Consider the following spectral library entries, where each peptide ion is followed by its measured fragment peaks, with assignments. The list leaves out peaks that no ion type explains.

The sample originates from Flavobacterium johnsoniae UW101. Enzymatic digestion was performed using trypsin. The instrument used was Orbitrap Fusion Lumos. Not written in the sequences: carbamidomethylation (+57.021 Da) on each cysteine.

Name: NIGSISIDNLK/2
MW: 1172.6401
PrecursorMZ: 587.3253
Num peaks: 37
129.102 19 y1-H2O
147.112 25 y1
173.128 18 int(SI-CO)
183.112 112 int(SI-H2O)
200.139 999 a2
201.123 30 int(SI)
211.107 23 b2-NH3
228.134 219 b2
230.076 18 int(DN)
240.134 31 int(IGS-H2O)
258.145 15 int(IGS)
260.196 21 y2
268.129 32 b3-NH3
285.155 39 b3
316.149 12 int(SID)
343.160 27 int(IDN)
345.176 22 int(GSIS)
354.176 40 b4-H2O
355.160 15 b4-NH3
357.212 19 y3-NH3
372.187 14 b4
374.239 98 y3
430.192 29 int(SIDN)
468.243 12 b5-NH3
472.239 28 y4-NH3
489.266 122 y4
602.349 58 y5
671.369 14 y6-H2O
672.355 22 y6-NH3
689.381 241 y6
782.400 15 b8-H2O
783.393 12 b8-NH3
800.411 30 b8
802.464 88 y7
889.495 101 y8
928.507 66 y9-H2O
946.516 723 y9
How sure: near certain

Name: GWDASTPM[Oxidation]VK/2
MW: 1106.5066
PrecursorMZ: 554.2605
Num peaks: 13
129.102 490 y1-H2O
147.112 353 y1
216.113 868 a2
244.108 946 b2
344.163 170 int(PM[Oxidation]V)
359.136 455 b3
426.270 446 y4-CH4SO
490.270 694 y4
678.349 351 y6
685.388 312 y7-CH4SO
749.385 560 y7
800.417 731 y8-CH4SO
864.413 999 y8
How sure: near certain